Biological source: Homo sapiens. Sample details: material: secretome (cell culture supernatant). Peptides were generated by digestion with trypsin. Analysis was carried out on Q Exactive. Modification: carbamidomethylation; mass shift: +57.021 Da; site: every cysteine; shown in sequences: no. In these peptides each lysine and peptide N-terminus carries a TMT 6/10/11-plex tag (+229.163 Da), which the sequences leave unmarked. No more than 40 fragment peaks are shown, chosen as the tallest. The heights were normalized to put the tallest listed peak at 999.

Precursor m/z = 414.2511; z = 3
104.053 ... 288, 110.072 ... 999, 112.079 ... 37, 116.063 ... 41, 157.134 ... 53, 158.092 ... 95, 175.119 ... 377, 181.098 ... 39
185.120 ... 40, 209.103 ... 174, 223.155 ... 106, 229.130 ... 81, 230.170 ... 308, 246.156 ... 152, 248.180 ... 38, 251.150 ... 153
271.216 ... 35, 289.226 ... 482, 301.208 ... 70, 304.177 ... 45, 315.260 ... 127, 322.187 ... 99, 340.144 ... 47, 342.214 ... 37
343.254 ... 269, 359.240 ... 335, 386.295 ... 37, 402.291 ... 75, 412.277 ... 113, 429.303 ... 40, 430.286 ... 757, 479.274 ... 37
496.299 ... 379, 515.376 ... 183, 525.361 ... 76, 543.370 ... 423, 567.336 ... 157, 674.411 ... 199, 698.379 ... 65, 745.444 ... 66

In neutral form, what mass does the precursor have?
The value is 1239.731 Da, the product of (m/z − 1.00728) and 3.

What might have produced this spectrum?
LSIMAHLAR (almost certain, 99%)

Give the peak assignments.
{"imm(M)": 104.053, "imm(H)": 110.072, "y1-NH3": 158.092, "y1": 175.119, "int. AH": 209.103, "int. HL-CO": 223.155, "y2-NH3": 229.130, "cleaved tag": 230.170, "y2": 246.156, "int. HL": 251.150, "a1": 315.260, "int. AHL": 322.187, "int. MAH": 340.144, "y3-NH3": 342.214, "b1": 343.254, "y3": 359.240, "a2": 402.291, "b2-H2O": 412.277, "b2": 430.286, "y4-NH3": 479.274, "y4": 496.299, "a3": 515.376, "b3-H2O": 525.361, "b3": 543.370, "y5": 567.336, "b4": 674.411, "y6": 698.379, "b5": 745.444}

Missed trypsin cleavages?
No, none.